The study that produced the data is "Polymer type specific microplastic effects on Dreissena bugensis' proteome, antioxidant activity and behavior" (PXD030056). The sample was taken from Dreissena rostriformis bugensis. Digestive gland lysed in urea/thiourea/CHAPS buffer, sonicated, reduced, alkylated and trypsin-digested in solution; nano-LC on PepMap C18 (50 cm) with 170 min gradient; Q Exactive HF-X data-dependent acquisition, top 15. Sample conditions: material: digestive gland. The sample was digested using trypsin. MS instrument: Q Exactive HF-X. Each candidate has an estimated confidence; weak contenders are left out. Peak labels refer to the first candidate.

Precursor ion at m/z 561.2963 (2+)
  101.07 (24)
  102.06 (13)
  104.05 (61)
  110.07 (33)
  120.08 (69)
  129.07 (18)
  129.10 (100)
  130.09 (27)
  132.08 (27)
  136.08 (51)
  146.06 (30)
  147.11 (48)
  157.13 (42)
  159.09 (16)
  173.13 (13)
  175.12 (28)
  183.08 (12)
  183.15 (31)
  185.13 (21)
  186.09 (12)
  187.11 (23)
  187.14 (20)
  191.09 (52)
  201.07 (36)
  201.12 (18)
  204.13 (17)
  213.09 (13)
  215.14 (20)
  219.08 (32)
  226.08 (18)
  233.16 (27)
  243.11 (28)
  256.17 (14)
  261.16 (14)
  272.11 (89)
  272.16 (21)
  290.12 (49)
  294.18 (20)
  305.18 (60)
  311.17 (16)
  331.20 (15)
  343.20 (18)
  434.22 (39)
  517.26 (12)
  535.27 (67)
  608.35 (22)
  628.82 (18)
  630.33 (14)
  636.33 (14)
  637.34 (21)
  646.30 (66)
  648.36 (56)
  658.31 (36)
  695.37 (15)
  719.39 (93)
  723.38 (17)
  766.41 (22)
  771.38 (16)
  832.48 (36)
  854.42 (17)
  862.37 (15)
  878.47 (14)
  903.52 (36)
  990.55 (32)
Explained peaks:
102.06,immonium E
104.05,immonium M
129.10,y_1-H2O
130.09,y_1-NH3
147.11,y_1
157.13,AL-CO internal
185.13,AL internal
187.11,y_2-NH3
187.14,IT-CO internal
191.09,a_2
201.07,b_2-H2O
204.13,y_2
215.14,IT internal
219.08,b_2
256.17,ALA internal
272.11,b_3-H2O
290.12,b_3
305.18,y_3
343.20,SALA internal
434.22,y_4
517.26,y_5-H2O
535.27,y_5
648.36,y_6
719.39,y_7
832.48,y_8
903.52,y_9
990.55,y_10
ID: MSALAITETGK
Est. probability: 99%
Modified residues: none
Molecular formula: C47H84N12O17S
Calculated mass: 1120.5798 Da
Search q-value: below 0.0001
Observed mass: 1120.578 Da